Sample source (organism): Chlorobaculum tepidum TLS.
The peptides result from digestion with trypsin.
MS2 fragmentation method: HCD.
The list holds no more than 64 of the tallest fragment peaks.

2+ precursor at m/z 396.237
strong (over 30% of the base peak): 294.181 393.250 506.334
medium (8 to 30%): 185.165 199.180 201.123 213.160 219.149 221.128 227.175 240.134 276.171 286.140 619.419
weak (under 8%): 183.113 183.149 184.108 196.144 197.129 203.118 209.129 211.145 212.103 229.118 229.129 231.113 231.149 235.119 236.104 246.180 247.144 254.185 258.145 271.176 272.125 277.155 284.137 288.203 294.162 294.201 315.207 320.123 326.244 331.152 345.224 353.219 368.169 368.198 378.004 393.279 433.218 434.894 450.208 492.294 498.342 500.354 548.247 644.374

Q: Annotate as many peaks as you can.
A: 294.181 y2, 393.250 y3, 506.334 y4, 201.123 internal DI-CO, 199.180 internal II-CO, 219.149 internal VF-CO, 213.160 internal IV, 227.175 internal II, 185.165 internal IV-CO, 276.171 y2-H2O, 619.419 y5, 286.140 b3, 326.244 internal IIV, 247.144 internal VF, 229.118 internal DI, 258.145 a3, 277.155 y2-NH3

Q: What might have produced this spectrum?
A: GDIIVFK (firm, 98%)

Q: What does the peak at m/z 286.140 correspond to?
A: mz=286.140; ion=b3; description=the first 3 residues (GDI), charge 1+

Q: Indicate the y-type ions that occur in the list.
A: y2, y3, y4 and y5.

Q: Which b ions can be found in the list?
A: b3.

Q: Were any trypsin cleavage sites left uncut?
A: No missed cleavages.